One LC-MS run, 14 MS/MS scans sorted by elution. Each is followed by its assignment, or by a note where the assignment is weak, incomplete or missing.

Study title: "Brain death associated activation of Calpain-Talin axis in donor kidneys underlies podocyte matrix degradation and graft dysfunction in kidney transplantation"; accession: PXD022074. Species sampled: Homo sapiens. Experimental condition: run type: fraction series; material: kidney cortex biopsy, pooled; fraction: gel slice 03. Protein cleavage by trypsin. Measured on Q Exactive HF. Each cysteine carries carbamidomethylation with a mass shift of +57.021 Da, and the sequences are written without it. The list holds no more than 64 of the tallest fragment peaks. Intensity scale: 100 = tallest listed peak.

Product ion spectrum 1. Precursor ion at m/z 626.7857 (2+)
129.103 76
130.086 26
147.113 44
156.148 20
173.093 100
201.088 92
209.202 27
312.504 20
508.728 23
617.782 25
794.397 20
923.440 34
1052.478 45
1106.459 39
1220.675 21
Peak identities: 129.103 y1-18, 130.086 y1-17, 147.113 y1, 173.093 a2, 201.088 b2, 617.782 precursor-18^2, 794.397 y7, 923.440 y8, 1052.478 y9, 1106.459 b10
Proposed sequence: AEEESRSTSEK (highly likely, 90%)

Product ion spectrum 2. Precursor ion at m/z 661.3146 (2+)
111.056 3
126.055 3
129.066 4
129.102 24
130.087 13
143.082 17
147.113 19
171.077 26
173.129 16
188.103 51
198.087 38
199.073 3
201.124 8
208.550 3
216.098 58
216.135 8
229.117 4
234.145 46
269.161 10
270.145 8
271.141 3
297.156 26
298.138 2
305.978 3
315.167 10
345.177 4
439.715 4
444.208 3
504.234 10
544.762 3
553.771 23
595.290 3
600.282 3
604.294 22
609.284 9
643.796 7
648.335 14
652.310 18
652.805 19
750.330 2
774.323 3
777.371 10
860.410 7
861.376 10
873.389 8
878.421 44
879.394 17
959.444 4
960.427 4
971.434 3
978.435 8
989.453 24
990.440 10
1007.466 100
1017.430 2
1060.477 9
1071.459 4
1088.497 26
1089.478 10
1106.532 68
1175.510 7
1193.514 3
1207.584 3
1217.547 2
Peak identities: 129.102 y1-18, 130.087 y1-17, 147.113 y1, 173.129 internal TV-28, 188.103 a2, 198.087 b2-18, 199.073 b2-17, 201.124 internal TV, 216.098 b2, 216.135 y2-18, 229.117 internal VE, 234.145 y2, 297.156 b3-18, 298.138 b3-17, 315.167 b3, 345.177 y3-18, 439.715 y7^2, 444.208 b4, 504.234 y8^2, 544.762 y9-18^2, 553.771 y9^2, 595.290 y10-18^2, 604.294 y10^2, 648.335 y5, 652.310 precursor-18^2, 652.805 precursor-17^2, 777.371 y6, 860.410 y7-18, 878.421 y7, 959.444 b8, 989.453 y8-18, 990.440 y8-17, 1007.466 y8, 1071.459 b9-17, 1088.497 b9, 1106.532 y9, 1175.510 b10, 1207.584 y10
Proposed sequence: NTVETEREESK (almost certain, 99%)

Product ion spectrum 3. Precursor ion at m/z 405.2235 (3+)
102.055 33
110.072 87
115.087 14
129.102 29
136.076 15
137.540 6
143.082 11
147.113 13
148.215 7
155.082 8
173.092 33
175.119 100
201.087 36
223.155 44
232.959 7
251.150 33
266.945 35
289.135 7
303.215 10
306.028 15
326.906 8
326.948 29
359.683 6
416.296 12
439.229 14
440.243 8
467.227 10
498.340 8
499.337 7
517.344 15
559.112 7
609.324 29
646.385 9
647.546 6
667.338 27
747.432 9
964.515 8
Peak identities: 102.055 E immonium, 110.072 H immonium, 175.119 y1, 223.155 a2, 251.150 b2, 303.215 y2, 416.296 y3, 439.229 a4, 467.227 b4, 499.337 y4-18, 517.344 y4, 646.385 y5, 747.432 y6
Proposed sequence: HISETETLKR (almost certain, 99%)

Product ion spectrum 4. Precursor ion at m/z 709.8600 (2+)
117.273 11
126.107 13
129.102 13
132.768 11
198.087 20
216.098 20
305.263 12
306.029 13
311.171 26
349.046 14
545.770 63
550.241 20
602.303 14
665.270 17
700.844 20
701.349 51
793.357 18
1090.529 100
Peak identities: 198.087 b2-18, 216.098 b2, 311.171 b3-18, 545.770 y9^2, 550.241 y4, 602.303 y10^2, 665.270 y5, 700.844 precursor-18^2, 701.349 precursor-17^2, 793.357 y6, 1090.529 y9
Proposed sequence: QSLPSLKDSCQR (highly likely, 90%)

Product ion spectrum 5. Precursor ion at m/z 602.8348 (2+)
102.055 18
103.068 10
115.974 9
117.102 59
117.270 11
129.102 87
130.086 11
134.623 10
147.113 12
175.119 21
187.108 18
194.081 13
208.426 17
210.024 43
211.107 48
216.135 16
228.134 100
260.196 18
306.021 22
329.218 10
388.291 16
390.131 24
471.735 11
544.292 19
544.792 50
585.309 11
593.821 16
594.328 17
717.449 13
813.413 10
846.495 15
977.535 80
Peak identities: 102.055 E immonium, 129.102 y1-18, 130.086 y1-17, 147.113 y1, 211.107 b2-17, 216.135 internal SK, 228.134 b2, 260.196 y2, 329.218 internal LSK, 388.291 y3, 390.131 internal MEE, 544.292 y9-18^2, 544.792 y9-17^2, 593.821 precursor-18^2, 594.328 precursor-18^2+i, 717.449 y6, 846.495 y7, 977.535 y8
Proposed sequence: VQMEELSKLK (almost certain, 99%)

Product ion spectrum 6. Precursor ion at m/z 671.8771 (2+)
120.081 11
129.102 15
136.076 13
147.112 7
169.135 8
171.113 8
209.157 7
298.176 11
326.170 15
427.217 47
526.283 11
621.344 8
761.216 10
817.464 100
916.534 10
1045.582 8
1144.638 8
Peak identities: 120.081 F immonium, 171.113 a2, 298.176 b3, 326.170 internal PVE, 427.217 b4, 526.283 b5, 621.344 y6, 817.464 y8, 916.534 y9, 1045.582 y10, 1144.638 y11
Proposed sequence: TPVEVPVGGFKGR (highly likely, 90%)

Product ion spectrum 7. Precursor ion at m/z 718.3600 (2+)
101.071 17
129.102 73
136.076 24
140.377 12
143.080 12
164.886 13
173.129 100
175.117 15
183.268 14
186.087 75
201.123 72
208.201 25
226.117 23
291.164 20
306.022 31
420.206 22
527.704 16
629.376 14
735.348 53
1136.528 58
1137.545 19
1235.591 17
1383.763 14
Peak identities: 101.071 Q immonium, 129.102 y1-18, 173.129 a2, 201.123 b2, 291.164 y3, 420.206 y4, 735.348 y7, 1136.528 y10, 1235.591 y11
Proposed sequence: SIVCQIDTVEGSK (highly likely, 90%)

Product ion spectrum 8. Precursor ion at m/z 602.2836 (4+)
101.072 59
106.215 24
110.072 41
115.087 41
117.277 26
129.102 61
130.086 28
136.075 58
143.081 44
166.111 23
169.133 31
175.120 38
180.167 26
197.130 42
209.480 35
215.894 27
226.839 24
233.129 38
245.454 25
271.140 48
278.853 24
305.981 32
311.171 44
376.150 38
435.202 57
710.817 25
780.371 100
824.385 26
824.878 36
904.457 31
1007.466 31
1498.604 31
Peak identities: 101.072 Q immonium, 110.072 H immonium, 115.087 a2, 136.075 Y immonium, 143.081 b2, 166.111 y2^2, 175.120 y1, 271.140 b3, 376.150 internal PYD, 435.202 y6^2, 710.817 y11^2, 824.385 y13^2
Proposed sequence: AAQLPYDVQHADIDYMDERR (highly likely, 90%)

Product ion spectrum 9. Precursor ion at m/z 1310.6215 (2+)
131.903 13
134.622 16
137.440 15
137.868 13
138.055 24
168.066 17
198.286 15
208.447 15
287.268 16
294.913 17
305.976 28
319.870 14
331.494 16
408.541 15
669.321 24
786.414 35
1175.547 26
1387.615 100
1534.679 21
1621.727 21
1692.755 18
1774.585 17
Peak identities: 669.321 b7-18, 786.414 y7, 1175.547 y10, 1387.615 y12, 1534.679 y13, 1621.727 y14, 1692.755 y15
Proposed sequence: ETGLQGTQLASFPDTCQPASLNER (highly likely, 90%)

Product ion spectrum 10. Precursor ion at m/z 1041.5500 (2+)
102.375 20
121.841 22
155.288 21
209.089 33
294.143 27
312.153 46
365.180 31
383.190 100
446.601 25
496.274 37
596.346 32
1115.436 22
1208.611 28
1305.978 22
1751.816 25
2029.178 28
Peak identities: 294.143 b3-18, 312.153 b3, 365.180 b4-18, 383.190 b4, 496.274 b5, 596.346 y5
Proposed sequence: [-17.0265]-QVTALQEEGTLGLYHAQLK (about even, 60%); else something unlisted (about even, 40%)

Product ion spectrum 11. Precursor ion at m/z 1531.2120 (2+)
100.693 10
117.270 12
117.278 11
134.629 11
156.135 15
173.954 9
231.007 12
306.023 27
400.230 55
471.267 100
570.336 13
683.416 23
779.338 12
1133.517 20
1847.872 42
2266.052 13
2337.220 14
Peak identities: 400.230 y4, 471.267 y5, 570.336 y6, 683.416 y7, 779.338 b8-18
Proposed sequence: GSFTSPGYPGTYPNNTYCEWVLVAPAGR (about even, 60%); else something unlisted (about even, 40%)

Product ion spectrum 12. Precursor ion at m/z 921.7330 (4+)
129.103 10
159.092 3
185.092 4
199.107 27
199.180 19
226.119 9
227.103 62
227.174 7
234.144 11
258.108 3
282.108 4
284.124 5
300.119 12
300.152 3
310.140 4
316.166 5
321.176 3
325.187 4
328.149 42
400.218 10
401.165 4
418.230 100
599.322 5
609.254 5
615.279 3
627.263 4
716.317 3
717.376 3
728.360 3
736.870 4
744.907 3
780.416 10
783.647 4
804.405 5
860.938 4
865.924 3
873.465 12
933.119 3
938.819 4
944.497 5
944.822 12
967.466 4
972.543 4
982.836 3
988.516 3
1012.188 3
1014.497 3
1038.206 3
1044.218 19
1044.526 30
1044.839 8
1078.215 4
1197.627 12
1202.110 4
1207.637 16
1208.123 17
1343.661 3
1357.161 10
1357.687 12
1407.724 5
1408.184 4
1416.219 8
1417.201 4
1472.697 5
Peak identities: 129.103 y1-18, 159.092 W immonium, 199.180 a2, 227.174 b2, 234.144 y2, 282.108 internal PSD-18, 284.124 internal ADP, 300.119 internal PSD, 300.152 internal IAD, 310.140 internal PET-18, 316.166 internal PFA, 321.176 y3, 325.187 internal PQV, 328.149 internal PET, 400.218 y4-18, 401.165 internal TPSD, 418.230 y4, 599.322 y12^2, 615.279 internal PSDPFA, 627.263 internal PETPSD, 717.376 y7, 744.907 y14^2, 873.465 y9, 944.497 y25^3, 972.543 y10, 982.836 y26^3, 988.516 y18^2, 1044.218 y28^3, 1197.627 y12, 1202.110 y21^2, 1407.724 y25-17^2, 1416.219 y25^2
Proposed sequence: LLPETPSDPFAIWQITDRDYKPQVGVIADPSSK (highly likely, 90%)

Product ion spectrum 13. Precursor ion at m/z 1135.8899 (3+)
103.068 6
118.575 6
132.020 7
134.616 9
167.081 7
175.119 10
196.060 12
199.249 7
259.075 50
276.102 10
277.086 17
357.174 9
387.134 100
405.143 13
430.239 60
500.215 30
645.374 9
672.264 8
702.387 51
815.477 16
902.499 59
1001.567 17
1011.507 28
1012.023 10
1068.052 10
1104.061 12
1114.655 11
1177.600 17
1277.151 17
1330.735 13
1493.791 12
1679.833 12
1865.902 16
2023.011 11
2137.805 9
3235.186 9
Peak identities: 175.119 y1, 259.075 b2-18, 276.102 internal M[+15.9949]Q, 277.086 b2, 357.174 internal QLD, 387.134 b3-18, 405.143 b3, 430.239 y4, 500.215 b4-18, 645.374 y6, 672.264 b6-18, 702.387 y7, 815.477 y8, 902.499 y9, 1001.567 y10, 1011.507 y20^2, 1068.052 y21^2, 1114.655 y11, 1277.151 y25^2, 1330.735 y13, 1493.791 y14, 1679.833 y16, 1865.902 y18
Proposed sequence: EM[+15.9949]QLDGYSIFAIGVADADYSELVSIGSKPSAR (almost certain, 99%)

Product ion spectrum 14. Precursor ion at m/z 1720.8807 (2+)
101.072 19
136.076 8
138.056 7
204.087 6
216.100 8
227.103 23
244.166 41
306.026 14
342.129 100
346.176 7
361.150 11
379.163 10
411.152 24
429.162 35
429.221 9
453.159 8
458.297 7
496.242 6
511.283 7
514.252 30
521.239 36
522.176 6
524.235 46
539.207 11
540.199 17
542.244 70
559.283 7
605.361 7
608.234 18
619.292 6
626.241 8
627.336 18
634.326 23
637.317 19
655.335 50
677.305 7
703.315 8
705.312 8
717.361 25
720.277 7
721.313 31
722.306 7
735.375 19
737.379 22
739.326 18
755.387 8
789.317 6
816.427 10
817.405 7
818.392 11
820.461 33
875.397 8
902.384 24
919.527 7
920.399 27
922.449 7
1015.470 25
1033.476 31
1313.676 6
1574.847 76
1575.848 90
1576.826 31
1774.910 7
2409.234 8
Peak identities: 101.072 Q immonium, 136.076 Y immonium, 244.166 y2, 342.129 internal PED, 361.150 b3-18, 379.163 b3, 429.162 internal PEDS, 458.297 y4, 521.239 internal PFFE, 542.244 internal PEDSL, 605.361 y5, 634.326 internal PFFEI, 655.335 internal PEDSLI, 720.277 b6, 735.375 internal PFFEIT, 789.317 b7-18, 820.461 y7, 902.384 b8-18, 919.527 y8, 920.399 b8, 1015.470 b9-18, 1033.476 b9, 1574.847 y14, 1575.848 y14+i
Proposed sequence: YSQPEDSLIPFFEITVPESQLTVSQFTLPK (highly likely, 90%)